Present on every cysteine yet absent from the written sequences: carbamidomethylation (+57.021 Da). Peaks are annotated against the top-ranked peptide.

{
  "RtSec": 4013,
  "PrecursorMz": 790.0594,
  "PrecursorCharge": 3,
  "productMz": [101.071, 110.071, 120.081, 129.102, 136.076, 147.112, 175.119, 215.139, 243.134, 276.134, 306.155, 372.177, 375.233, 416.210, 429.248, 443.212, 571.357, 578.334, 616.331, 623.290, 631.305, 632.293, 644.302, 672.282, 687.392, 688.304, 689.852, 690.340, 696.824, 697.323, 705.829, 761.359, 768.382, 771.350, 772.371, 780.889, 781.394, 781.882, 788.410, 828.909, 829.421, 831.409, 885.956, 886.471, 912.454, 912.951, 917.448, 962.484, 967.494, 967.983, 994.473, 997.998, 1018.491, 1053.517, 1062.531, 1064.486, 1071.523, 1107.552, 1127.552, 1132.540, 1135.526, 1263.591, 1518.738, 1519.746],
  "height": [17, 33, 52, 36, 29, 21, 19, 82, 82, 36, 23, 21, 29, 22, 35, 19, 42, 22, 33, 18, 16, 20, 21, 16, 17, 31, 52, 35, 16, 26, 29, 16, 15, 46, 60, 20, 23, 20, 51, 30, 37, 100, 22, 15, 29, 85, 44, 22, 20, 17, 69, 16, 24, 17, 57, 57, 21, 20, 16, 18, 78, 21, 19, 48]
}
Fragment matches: 147.112: y1 +K | 831.409: y7 | 416.210: y7²⁺ | 994.473: y8 +Y | 1107.552: y9 +I | 687.392: b6 | 962.484: b9 +TSS | 631.305: b12²⁺ +GQN | 129.102: y1-H2O | 781.882: y14-H2O²⁺ | 1132.540: y20-NH3²⁺ | 443.212: b4-H2O | 1519.746: b14-H2O | 372.177: int. EEI | 101.071: imm(Q) | 136.076: imm(Y)
Ranking:
- SKNMLLTSSGQNIYPEEIESK: strong, 90%
Chemical formula: C101H166N26O37S
Calculated monoisotopic mass: 2367.1628 Da
Matched intensity: 23%
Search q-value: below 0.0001
Measured neutral mass: 2367.156 Da
Order not shown by the fragments: S1-L6, T7-S9, G10-N12, P15-S20
Likely co-fragmented peptide: GIFQAM(ox)EGCPVTVR [z=2] - 175.119: y1 | 375.233: y3 | 571.357: y5 | 788.410: y7 | 917.448: y8 | 1064.486: y9 | 1135.526: y10

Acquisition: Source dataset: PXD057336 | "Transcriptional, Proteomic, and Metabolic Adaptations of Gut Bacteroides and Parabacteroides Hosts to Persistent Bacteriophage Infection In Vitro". The proteins underwent trypsin digestion. How were the spectra acquired? On Orbitrap Exploris 480, using HCD.